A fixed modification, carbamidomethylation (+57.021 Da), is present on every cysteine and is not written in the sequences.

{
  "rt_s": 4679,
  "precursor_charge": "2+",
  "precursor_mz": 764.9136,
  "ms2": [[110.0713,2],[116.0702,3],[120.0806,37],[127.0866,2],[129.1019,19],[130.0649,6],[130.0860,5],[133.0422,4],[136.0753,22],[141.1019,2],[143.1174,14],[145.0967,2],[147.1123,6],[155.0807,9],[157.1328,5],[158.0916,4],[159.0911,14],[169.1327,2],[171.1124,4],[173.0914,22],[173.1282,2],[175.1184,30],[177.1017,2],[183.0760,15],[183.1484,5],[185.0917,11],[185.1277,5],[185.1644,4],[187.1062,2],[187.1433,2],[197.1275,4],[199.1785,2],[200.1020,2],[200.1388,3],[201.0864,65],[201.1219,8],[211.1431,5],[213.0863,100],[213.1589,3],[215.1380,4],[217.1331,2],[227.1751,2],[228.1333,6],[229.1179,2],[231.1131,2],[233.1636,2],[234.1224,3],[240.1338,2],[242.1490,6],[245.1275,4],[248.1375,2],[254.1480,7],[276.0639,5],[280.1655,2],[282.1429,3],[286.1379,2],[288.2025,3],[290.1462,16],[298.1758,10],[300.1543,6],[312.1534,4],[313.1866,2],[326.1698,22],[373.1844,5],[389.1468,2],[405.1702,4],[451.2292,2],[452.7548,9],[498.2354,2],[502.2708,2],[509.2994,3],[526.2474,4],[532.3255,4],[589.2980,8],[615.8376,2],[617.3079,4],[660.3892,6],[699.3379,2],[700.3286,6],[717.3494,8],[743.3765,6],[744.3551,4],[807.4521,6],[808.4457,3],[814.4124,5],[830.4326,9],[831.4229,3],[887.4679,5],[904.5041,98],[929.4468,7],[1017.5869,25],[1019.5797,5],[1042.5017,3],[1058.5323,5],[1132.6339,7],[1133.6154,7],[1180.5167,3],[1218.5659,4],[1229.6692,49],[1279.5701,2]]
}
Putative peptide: EAVPDIPFQMLLR - 99%
Mods: none | Molecular formula: C70H113N17O19S | Mass error: +0.5 ppm | Matched intensity: 65% | Protein match: pyruvate carboxylase (PYC1, B7GBG1) | Protein's organism: Phaeodactylum tricornutum | Precursor neutral mass: 1527.813 Da | Stretches of unproven order: E1-A2, P4-D5, M10-L11
Peak annotations: imm(F) 120.0806; int. AV-CO 143.1174; y1-NH3 158.0916; int. VP-CO 169.1327; int. AV 171.1124; a2 173.0914; y1 175.1184; b2-H2O 183.0760; int. IP-CO 183.1484; int. PD-CO 185.0917; int. VP 197.1275; int. LL-CO 199.1785; b2 201.0864; int. DI-CO 201.1219; int. IP 211.1431; int. PD 213.0863; int. PF-CO 217.1331; int. LL 227.1751; int. DI 229.1179; int. PF 245.1275; b3-H2O 282.1429; y2 288.2025; b3 300.1543; int. VPD 312.1534; int. PDI 326.1698; int. PFQ 373.1844; y7++ 452.7548; y8++ 509.2994; y4 532.3255; int. PFQML 617.3079; y5 660.3892; y6 807.4521; y7 904.5041; y8 1017.5869; y10 1229.6692

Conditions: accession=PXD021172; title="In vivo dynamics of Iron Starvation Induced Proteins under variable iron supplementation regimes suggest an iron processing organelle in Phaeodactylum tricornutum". organism=Phaeodactylum tricornutum. Sample conditions: material: cells. The proteins were cleaved with trypsin. MS used: Q Exactive Plus.